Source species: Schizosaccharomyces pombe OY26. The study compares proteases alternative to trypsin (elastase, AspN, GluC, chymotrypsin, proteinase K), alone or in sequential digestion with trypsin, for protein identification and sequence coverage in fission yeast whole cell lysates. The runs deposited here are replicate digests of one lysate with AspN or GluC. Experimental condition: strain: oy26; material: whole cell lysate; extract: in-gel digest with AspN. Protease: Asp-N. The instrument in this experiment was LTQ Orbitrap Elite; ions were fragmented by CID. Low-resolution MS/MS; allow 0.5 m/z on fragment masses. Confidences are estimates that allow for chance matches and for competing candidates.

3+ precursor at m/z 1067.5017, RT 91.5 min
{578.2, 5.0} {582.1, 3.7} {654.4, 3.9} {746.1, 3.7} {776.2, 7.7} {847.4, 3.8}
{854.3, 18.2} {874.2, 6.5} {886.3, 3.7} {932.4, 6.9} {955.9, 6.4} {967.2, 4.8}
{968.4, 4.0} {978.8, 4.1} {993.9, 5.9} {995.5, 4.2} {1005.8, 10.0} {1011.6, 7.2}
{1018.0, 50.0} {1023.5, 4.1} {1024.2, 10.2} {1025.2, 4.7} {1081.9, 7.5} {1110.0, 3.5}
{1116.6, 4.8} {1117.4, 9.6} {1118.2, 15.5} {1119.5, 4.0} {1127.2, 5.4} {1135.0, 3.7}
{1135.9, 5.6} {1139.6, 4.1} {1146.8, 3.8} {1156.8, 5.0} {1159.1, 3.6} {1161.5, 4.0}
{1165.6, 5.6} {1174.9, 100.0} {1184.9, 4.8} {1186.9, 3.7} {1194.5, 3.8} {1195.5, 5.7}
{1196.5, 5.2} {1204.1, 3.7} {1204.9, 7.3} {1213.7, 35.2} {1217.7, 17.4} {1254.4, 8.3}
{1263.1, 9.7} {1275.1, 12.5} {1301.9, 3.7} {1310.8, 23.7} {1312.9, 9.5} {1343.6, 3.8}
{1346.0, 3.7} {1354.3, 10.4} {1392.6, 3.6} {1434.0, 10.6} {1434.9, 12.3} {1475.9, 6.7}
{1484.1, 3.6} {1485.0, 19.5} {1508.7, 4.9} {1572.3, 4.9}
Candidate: DAPMYVVGVNEEKFNPSEKVISNASC[Carbamidomethyl]TTN
Estimated probability: 90%
Also possible: none close
Molecular formula: C136H214N36O49S2
Monoisotopic mass: 3199.4802 Da
Error: +1.0 ppm
Intensity explained: 19%
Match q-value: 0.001
Species: Schizosaccharomyces pombe
Precursor neutral mass: 3199.483 Da
Stretches of unproven order: D1-A2, P3-Y5, G8-V9, N10-N15, P16-E18, K19-V20, N23-A24, S25-C26, T27-N29
Explained peaks:
* 578.2 = b5
* 582.1 = y5
* 776.2 = b7
* 847.4 = b15^2
* 854.3 = y8
* 932.4 = b9
* 1005.8 = y27^3
* 1117.4 = b20^2
* 1135.0 = y20^2
* 1194.5 = y11
* 1217.7 = b22^2
* 1263.1 = y23^2
* 1392.6 = y13-H2O
* 1434.0 = b26^2